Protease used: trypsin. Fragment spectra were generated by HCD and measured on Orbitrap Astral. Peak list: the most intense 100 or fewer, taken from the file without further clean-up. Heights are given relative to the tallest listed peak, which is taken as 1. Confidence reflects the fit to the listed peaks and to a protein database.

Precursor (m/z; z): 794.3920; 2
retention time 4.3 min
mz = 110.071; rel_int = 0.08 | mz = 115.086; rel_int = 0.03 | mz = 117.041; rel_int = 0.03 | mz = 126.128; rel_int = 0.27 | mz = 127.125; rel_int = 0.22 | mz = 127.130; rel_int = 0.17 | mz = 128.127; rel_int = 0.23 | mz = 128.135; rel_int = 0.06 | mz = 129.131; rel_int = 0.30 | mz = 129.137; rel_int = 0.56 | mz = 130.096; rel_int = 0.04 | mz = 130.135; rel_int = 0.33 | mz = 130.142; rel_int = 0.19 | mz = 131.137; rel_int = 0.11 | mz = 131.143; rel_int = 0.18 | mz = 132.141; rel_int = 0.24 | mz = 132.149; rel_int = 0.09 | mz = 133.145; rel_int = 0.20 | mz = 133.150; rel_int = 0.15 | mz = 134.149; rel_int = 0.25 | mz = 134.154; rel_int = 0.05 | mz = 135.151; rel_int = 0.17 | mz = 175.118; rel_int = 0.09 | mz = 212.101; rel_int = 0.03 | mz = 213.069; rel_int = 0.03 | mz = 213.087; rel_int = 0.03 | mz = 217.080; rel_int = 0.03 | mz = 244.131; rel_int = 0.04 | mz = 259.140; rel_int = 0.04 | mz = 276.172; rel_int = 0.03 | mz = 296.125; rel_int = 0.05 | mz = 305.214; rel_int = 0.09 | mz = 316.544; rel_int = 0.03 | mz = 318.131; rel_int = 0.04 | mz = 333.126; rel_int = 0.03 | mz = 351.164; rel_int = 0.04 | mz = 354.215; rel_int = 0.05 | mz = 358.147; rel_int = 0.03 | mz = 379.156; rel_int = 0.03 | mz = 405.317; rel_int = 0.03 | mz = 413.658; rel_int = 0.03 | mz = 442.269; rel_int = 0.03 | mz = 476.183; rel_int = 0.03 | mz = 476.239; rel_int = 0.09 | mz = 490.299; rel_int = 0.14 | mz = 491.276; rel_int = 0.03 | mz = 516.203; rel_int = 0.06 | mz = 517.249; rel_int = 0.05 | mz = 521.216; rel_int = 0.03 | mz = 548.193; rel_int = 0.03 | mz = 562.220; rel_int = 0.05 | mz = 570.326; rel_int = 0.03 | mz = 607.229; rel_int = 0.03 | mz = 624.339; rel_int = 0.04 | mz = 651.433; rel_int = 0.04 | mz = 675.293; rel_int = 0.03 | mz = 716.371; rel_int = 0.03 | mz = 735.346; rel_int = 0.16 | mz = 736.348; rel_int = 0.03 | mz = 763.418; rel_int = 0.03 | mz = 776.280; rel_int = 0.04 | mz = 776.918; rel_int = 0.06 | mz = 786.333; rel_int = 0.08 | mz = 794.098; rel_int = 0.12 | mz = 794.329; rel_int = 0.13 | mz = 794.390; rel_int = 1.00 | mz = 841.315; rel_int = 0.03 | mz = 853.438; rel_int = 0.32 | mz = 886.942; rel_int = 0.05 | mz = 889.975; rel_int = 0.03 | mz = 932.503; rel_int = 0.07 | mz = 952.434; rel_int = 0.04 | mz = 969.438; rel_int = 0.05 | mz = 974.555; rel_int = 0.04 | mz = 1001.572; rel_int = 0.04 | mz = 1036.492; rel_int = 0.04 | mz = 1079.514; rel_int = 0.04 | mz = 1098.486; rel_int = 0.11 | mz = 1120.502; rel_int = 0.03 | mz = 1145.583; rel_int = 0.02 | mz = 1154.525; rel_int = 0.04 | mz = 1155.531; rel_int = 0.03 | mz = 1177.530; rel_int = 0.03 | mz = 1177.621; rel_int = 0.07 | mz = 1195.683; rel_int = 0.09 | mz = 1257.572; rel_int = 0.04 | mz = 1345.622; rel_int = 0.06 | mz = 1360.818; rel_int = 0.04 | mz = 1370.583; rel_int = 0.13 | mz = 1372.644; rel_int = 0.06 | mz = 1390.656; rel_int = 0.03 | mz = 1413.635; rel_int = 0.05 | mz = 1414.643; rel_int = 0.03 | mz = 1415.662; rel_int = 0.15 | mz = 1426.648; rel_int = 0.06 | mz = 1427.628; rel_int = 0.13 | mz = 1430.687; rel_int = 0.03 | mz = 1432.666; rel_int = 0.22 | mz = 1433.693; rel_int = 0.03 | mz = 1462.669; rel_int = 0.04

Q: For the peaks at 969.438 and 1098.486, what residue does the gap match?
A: The gap is 129.048, which matches glutamate (E), residue mass 129.043.

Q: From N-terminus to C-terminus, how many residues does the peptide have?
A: 11 residues in total.

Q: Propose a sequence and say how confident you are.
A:
1) (+304.21)-EGEDFSETLTR	firm

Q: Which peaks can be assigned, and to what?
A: y1 175.118; y4 490.299; y7 853.438; y10 1154.525; b2 491.276; b4 735.346; b6 969.438; b7 1098.486; y2-NH3 259.140; p++ 794.390; intact tag 305.214; tag reporter 126.128; tag reporter 127.125; tag reporter 127.130; tag reporter 128.127; tag reporter 128.135; tag reporter 129.131; tag reporter 129.137; tag reporter 130.135; tag reporter 130.142; tag reporter 131.137; tag reporter 131.143; tag reporter 132.141; tag reporter 132.149; tag reporter 133.145; tag reporter 133.150; tag reporter 134.149; tag reporter 134.154; tag reporter 135.151; b4 isotope 736.348; y10 isotope 1155.531

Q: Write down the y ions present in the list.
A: y1, y4, y7 and y10.

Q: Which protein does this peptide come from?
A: Endoplasmic reticulum chaperone BiP (HSPA5, P11021), residues 314 to 324.

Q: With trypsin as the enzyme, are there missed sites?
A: Count: 0.